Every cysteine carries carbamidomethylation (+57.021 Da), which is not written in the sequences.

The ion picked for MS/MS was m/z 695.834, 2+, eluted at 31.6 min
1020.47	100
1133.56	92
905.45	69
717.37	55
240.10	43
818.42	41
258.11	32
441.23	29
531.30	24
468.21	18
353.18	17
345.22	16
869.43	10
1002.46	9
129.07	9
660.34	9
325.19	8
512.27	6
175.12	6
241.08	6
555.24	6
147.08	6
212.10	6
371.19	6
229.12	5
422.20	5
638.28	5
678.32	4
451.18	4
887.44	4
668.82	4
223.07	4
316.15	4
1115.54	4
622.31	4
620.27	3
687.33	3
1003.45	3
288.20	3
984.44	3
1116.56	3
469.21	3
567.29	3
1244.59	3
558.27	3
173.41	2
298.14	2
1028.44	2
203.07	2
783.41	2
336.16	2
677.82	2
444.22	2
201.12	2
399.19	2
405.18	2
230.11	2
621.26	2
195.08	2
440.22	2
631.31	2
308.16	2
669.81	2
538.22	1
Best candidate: EQLDSTGEWGLR
Reliability: 99%
Runners-up: none
Modifications: none
Molecular formula: C59H91N17O22
Calculated monoisotopic mass: 1389.6525 Da
Explained intensity: 81%
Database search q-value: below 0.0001
Protein match: eCIS core domain-containing protein (FEAC_20660, A0A0D8FTE9)
Position in protein: 310-321
Observed mass: 1389.653 Da
Residues the ladder does not order: none
Peaks accounted for: 175.12 [y1], 201.12 [internal LD-28], 203.07 [internal DS], 229.12 [internal LD], 230.11 [a2], 240.10 [b2-18], 241.08 [b2-17], 258.11 [b2], 288.20 [y2], 316.15 [internal LDS], 345.22 [y3], 353.18 [b3-18], 371.19 [b3], 444.22 [y8-18^2+], 468.21 [b4-18], 531.30 [y4], 555.24 [b5-18], 558.27 [y10-18^2+], 567.29 [y10^2+], 622.31 [y11-18^2+], 631.31 [y11^2+], 660.34 [y5], 687.33 [parent-17^2+], 717.37 [y6], 818.42 [y7], 887.44 [y8-18], 905.45 [y8], 1002.46 [y9-18], 1003.45 [y9-17], 1020.47 [y9], 1028.44 [b9-18], 1115.54 [y10-18], 1133.56 [y10], 1244.59 [y11-17]

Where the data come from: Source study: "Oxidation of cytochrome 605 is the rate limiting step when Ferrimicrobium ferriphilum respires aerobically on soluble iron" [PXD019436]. Source species: Ferrimicrobium acidiphilum DSM 19497. The peptides come from proteins digested with trypsin. The mass spectrometer used was Orbitrap Fusion, with HCD as the fragmentation method.